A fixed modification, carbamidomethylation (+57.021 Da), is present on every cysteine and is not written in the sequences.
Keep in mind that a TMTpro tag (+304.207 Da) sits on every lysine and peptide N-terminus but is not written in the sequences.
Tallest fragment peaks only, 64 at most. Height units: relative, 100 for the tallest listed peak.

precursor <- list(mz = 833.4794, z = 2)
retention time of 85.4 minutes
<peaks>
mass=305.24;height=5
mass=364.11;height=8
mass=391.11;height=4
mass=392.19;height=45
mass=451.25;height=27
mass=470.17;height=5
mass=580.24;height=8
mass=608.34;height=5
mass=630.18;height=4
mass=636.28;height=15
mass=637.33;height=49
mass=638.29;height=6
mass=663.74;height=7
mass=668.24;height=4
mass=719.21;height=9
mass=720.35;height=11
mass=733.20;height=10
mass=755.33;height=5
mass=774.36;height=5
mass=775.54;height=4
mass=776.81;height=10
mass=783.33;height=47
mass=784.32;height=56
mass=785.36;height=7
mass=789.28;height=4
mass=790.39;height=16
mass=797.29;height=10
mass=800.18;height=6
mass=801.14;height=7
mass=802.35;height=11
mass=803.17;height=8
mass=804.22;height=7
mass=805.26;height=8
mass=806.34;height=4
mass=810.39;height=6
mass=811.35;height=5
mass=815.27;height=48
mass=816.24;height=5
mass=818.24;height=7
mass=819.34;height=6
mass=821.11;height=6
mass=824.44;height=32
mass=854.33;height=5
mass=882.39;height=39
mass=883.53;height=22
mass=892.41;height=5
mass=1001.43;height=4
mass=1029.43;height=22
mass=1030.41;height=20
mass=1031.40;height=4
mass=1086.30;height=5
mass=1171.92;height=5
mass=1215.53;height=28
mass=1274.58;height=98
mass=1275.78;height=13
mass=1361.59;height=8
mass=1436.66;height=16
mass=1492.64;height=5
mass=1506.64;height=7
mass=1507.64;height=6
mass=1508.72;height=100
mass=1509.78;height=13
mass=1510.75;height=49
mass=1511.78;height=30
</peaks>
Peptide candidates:
1) SPFFVFGEK, 0.99
Mods: only the fixed ones | Theoretical neutral mass: 1664.9423 Da | Backbone bonds with an ion: 7 of 8 | Observed mass: 1664.944 Da | Specificity: one end was not made by the enzyme
Fragment annotation:
| m/z | ion |
|---|---|
| 451.25 | y1 |
| 580.24 | y2 |
| 637.33 | y3 |
| 784.32 | y4 |
| 1274.58 | y8 |
| 392.19 | b1 |
| 636.28 | b3 |
| 783.33 | b4 |
| 882.39 | b5 |
| 1029.43 | b6 |
| 1215.53 | b8 |
| 364.11 | a1 |
| 608.34 | a3 |
| 755.33 | a4 |
| 854.33 | a5 |
| 1001.43 | a6 |
| 824.44 | precursor-H2O 2+ |
| 638.29 | y3 isotope |
| 785.36 | y4 isotope |

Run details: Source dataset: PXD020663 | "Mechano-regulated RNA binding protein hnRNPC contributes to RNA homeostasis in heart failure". The material is from Homo sapiens. The proteins were cleaved with trypsin. Acquisition details: instrument Orbitrap Fusion Lumos, fragmentation CID. Expect fragment mass errors of up to 0.5 m/z.